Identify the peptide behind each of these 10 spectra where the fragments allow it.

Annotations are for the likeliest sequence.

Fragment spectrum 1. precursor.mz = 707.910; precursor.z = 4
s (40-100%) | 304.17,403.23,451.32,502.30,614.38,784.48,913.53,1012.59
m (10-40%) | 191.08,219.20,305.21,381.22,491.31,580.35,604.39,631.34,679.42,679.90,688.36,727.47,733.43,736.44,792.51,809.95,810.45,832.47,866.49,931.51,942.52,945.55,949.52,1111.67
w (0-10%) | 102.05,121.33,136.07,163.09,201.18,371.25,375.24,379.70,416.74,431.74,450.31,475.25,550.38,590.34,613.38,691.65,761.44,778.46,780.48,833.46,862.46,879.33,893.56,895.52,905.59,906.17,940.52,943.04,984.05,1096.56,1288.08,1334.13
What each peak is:
  451.32 y1
  580.35 y2
  679.42 y3
  780.48 y4
  893.56 y5
  942.52 y14++
  761.44 b4
  832.47 b5
  945.55 b6
  614.38 b3-H2O
  604.39 a3
  733.43 a4
  475.25 IPYT internal
  102.05 imm. E
  136.07 imm. Y
Candidate: [+304.2054]-DLVQ[+0.9840]AIPYTAIQM[+15.9949]GLLTVEK[+304.2054]
Match confidence: 80%

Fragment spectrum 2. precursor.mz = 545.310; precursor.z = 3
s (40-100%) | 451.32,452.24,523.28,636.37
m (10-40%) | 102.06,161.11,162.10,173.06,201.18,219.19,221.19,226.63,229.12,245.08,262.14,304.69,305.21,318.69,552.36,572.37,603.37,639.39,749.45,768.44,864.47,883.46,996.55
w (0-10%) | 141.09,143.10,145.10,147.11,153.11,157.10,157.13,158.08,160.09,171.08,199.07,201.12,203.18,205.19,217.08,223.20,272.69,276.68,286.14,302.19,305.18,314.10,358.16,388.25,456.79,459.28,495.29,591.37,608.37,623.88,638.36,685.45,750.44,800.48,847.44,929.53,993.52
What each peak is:
  451.32 y1
  552.36 y2
  276.68 y2++
  639.39 y3
  768.44 y4
  883.46 y5
  996.55 y6
  452.24 b1
  523.28 b2
  636.37 b3
  749.45 b4
  864.47 b5
  993.52 b6
  459.28 b2-CH4SO
  572.37 b3-CH4SO
  685.45 b4-CH4SO
  800.48 b5-CH4SO
  495.29 a2
  608.37 a3
  199.07 ES-H2O internal
  201.12 LD-CO internal
  217.08 ES internal
  229.12 LD internal
  245.08 DE internal
  358.16 LDE internal
  102.06 imm. E
  305.21 intact tag
Candidate: [+304.2054]-M[+15.9949]AILDESTK[+304.2054] picked at isotope +2
Match confidence: 99%
Modified residues: an iTRAQ 8-plex tag on the N-terminus, oxidation on M1 and an iTRAQ 8-plex tag on K9
Chemical formula: C56[13C]14H122N16[15N]2O23S
Share of listed intensity explained: 62%
Protein's organism: Phaeodactylum tricornutum

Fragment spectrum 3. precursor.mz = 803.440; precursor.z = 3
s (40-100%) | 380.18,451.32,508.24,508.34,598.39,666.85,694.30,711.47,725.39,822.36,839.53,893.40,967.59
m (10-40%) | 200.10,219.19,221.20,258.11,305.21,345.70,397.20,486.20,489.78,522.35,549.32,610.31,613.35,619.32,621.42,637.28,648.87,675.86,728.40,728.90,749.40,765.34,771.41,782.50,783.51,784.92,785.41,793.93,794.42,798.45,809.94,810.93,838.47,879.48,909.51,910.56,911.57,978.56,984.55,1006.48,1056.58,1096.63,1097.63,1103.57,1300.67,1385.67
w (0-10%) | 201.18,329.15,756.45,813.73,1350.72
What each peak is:
  451.32 y1
  508.34 y2
  725.39 y4
  838.47 y5
  909.51 y6
  1056.58 y7
  879.48 b5
  978.56 b6
  1350.72 b10
  305.21 intact tag
Candidate: [+304.2054]-ENIAFVGDSLFALGC[+57.0215]GK[+304.2054] picked at isotope +2
Match confidence: 99%
Modified residues: an iTRAQ 8-plex tag on the N-terminus, carbamidomethylation on C15 and an iTRAQ 8-plex tag on K17
Chemical formula: C94[13C]14H172N26[15N]2O31S
Share of listed intensity explained: 19%
Protein's organism: Phaeodactylum tricornutum

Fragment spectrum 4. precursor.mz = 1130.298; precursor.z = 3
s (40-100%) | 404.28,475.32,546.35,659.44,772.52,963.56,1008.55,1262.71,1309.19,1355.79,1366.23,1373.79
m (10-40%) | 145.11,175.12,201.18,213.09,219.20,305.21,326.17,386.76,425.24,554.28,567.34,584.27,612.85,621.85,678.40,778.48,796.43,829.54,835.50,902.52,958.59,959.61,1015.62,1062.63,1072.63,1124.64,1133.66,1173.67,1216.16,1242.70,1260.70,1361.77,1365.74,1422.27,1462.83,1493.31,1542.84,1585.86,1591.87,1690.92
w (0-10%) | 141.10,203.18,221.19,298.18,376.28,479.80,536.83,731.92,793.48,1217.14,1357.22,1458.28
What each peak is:
  175.12 y1
  778.48 y4
  835.50 y5
  963.56 y6
  1062.63 y7
  1133.66 y8
  567.34 y8++
  1262.71 y9
  1361.77 y10
  1462.83 y11
  731.92 y11++
  1591.87 y12
  796.43 y12++
  1690.92 y13
  902.52 y14++
  1008.55 y16++
  1216.16 y21++
  1309.19 y23++
  1365.74 y24++
  1422.27 y25++
  1493.31 y27++
  404.28 b1
  475.32 b2
  546.35 b3
  659.44 b4
  772.52 b5
  829.54 b6
  958.59 b7
  1015.62 b8
  1072.63 b9
  1173.67 b10
  1260.70 b11
  1373.79 b12
  1585.86 b14
  1357.22 y24-NH3++
  1242.70 b11-H2O
  1355.79 b12-H2O
  376.28 a1
  1124.64 parent-NH3+++
  213.09 PD internal
  298.18 SIP internal
  326.17 IPD internal
  425.24 PDIV internal
Candidate: [+304.2054]-VAAIIGQ[+0.9840]GGTSIPDIVETVEAVQGGNK[+304.2054]R
Match confidence: 99%
Modified residues: an iTRAQ 8-plex tag on the N-terminus, deamidation on Q7 and an iTRAQ 8-plex tag on K27
Chemical formula: C133[13C]14H250N40[15N]2O48
Share of listed intensity explained: 81%
Protein's organism: Phaeodactylum tricornutum

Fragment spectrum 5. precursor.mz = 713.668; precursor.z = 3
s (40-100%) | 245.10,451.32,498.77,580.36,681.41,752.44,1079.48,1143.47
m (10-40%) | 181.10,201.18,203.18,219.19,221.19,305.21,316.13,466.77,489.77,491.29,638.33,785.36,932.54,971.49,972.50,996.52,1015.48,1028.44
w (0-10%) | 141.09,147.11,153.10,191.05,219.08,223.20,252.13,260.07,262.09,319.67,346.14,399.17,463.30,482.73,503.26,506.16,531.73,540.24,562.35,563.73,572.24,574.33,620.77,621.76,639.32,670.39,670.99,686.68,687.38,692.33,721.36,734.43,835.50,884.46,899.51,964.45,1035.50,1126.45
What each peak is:
  451.32 y1
  580.36 y2
  681.41 y3
  752.44 y4
  996.52 y6
  498.77 y6++
  491.29 b1
  785.36 b3
  1028.44 b5
  1143.47 b6
  562.35 y2-H2O
  734.43 y4-H2O
  932.54 y6-CH4SO
  466.77 y6-CH4SO++
  489.77 y6-H2O++
  1126.45 b6-NH3
  463.30 a1
  245.10 PM[+15.9949] internal
  316.13 PM[+15.9949]A internal
  305.21 intact tag
Candidate: [+304.2054]-WMM[+31.9898]NEDPM[+15.9949]ATEK[+304.2054]
Match confidence: 60%
Other candidates: [+304.2054]-WM[+31.9898]MNEDPM[+15.9949]ATEK[+304.2054], probability 30%
Protein's organism: Phaeodactylum tricornutum

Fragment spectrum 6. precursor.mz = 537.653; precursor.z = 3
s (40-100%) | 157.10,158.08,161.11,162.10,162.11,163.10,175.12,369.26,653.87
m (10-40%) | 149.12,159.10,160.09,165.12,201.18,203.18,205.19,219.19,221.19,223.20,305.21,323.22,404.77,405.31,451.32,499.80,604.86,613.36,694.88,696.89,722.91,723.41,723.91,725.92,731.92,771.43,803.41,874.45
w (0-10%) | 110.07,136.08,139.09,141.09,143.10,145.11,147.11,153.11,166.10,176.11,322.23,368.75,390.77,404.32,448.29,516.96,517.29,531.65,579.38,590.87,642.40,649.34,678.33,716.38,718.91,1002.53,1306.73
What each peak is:
  175.12 y1
  613.36 y5
  716.38 y6
  803.41 y7
  874.45 y8
  369.26 b1++
  404.77 b2++
  448.29 b3++
  499.80 b4++
  604.86 b6++
  718.91 b8++
  531.65 parent-H2O+++
  305.21 intact tag
Candidate: [+304.2054]-K[+304.2054]ASCPIVER
Match confidence: 99%
Modified residues: an iTRAQ 8-plex tag on the N-terminus and an iTRAQ 8-plex tag on K1
Chemical formula: C56[13C]14H123N19[15N]2O19S
Share of listed intensity explained: 23%
Protein's organism: Phaeodactylum tricornutum

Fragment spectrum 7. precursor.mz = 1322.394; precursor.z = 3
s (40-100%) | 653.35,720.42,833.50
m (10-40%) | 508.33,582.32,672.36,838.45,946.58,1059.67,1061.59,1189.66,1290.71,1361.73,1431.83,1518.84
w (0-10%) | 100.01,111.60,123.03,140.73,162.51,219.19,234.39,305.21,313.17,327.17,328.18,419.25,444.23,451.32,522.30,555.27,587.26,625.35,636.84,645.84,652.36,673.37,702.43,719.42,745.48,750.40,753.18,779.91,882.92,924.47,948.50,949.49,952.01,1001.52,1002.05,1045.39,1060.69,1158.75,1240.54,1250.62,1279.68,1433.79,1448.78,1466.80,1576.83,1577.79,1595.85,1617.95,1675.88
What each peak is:
  451.32 y1
  508.33 y2
  720.42 y4
  833.50 y5
  946.58 y6
  1059.67 y7
  1158.75 y8
  1431.83 y11
  1518.84 y12
  1617.95 y13
  582.32 b2
  653.35 b3
  750.40 b4
  948.50 b6
  1061.59 b7
  1189.66 b8
  1290.71 b9
  1361.73 b10
  1448.78 b11
  1576.83 b12
  1675.88 b13
  625.35 a3
  328.18 VVE internal
Candidate: [+304.2054]-NYAPPTLQTASQVSGTVVEVVSGDTVLILPDGK[+304.2054] picked at isotope +1
Match confidence: 99%
Modified residues: an iTRAQ 8-plex tag on the N-terminus and an iTRAQ 8-plex tag on K33
Chemical formula: C162[13C]14H291N43[15N]2O57
Share of listed intensity explained: 66%
Protein's organism: Phaeodactylum tricornutum

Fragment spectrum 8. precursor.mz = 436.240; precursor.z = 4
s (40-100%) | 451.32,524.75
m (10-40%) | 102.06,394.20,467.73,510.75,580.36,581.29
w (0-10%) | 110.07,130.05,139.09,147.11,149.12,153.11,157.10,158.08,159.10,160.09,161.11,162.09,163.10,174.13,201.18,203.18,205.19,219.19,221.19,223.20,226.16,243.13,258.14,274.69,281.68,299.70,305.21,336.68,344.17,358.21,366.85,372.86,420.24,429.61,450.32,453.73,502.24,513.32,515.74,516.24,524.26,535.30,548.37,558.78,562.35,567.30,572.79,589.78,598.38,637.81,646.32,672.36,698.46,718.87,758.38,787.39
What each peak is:
  451.32 y1
  226.16 y1++
  580.36 y2
  535.30 b2
  672.36 b3
  336.68 b3++
  787.39 b4
  394.20 b4++
  467.73 b5++
  524.75 b6++
  581.29 b7++
  562.35 y2-H2O
  281.68 y2-H2O++
  515.74 b6-H2O++
  516.24 b6-NH3++
  572.79 b7-NH3++
  243.13 LE internal
  102.06 imm. E
  110.07 imm. H
  305.21 intact tag
Candidate: [+304.2054]-TEHDFNLEK[+304.2054] picked at isotope +1
Match confidence: 99%
Modified residues: an iTRAQ 8-plex tag on the N-terminus and an iTRAQ 8-plex tag on K9
Chemical formula: C63[13C]14H121N19[15N]2O24
Share of listed intensity explained: 67%
Protein's organism: Phaeodactylum tricornutum

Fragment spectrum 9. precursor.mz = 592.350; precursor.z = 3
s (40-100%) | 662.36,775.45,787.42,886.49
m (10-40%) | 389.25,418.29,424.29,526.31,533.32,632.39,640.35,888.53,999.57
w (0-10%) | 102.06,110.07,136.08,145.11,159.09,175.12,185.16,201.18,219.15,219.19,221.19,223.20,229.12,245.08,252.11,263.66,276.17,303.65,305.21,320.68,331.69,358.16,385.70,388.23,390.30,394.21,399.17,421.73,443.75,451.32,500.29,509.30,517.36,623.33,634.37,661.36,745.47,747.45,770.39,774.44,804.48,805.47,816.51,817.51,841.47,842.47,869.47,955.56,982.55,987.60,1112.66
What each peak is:
  175.12 y1
  276.17 y2
  389.25 y3
  526.31 y4
  263.66 y4++
  640.35 y5
  320.68 y5++
  787.42 y6
  394.21 y6++
  886.49 y7
  443.75 y7++
  999.57 y8
  500.29 y8++
  1112.66 y9
  418.29 b1
  533.32 b2
  662.36 b3
  775.45 b4
  888.53 b5
  987.60 b6
  623.33 y5-NH3
  770.39 y6-NH3
  385.70 y6-NH3++
  869.47 y7-NH3
  982.55 y8-NH3
  390.30 a1
  634.37 a3
  747.45 a4
  245.08 DE internal
  252.11 NH internal
  358.16 DEI internal
  399.17 FNH internal
  102.06 imm. E
  110.07 imm. H
  305.21 intact tag
Candidate: [+304.2054]-IDEIIVFNHLTR picked at isotope +1
Match confidence: 99%
Modified residues: an iTRAQ 8-plex tag on the N-terminus
Chemical formula: C74[13C]7H132N21[15N]O22
Share of listed intensity explained: 80%
Protein's organism: Phaeodactylum tricornutum

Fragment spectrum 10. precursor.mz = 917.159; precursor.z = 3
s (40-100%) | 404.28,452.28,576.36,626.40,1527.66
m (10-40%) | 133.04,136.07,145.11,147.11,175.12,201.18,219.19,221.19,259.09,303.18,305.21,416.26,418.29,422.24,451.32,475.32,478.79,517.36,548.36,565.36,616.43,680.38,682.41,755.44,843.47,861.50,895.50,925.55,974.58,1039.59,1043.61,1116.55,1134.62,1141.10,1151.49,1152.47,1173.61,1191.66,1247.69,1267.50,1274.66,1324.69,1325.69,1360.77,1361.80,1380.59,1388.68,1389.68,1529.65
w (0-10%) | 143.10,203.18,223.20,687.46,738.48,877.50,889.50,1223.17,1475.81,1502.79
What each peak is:
  175.12 y1
  303.18 y2
  416.26 y3
  626.40 y5
  755.44 y6
  925.55 y8
  1039.59 y9
  1388.68 y12
  404.28 b1
  475.32 b2
  576.36 b3
  861.50 b6
  974.58 b7
  1134.62 b8
  1247.69 b9
  1360.77 b10
  1475.81 b11
  1324.69 y12-CH4SO
  548.36 a3
  895.50 parent-CH4SO+++
  133.04 imm. C(cam)
  1325.69 y12-CH4SO 13C
  1389.68 y12 13C
Candidate: [+304.2054]-VATPSTLC[+57.0215]LIDSM[+15.9949]NGLEPLLQR picked at isotope +1
Match confidence: 95%
Modified residues: an iTRAQ 8-plex tag on the N-terminus, carbamidomethylation on C8 and oxidation on M13
Chemical formula: C111[13C]7H202N31[15N]O38S2
Share of listed intensity explained: 48%
Protein's organism: Phaeodactylum tricornutum

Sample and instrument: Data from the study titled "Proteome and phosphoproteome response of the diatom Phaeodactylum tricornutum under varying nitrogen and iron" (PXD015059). organism=Phaeodactylum tricornutum. Proteins were proteolysed with trypsin. Note that the instrument was LTQ Orbitrap Velos.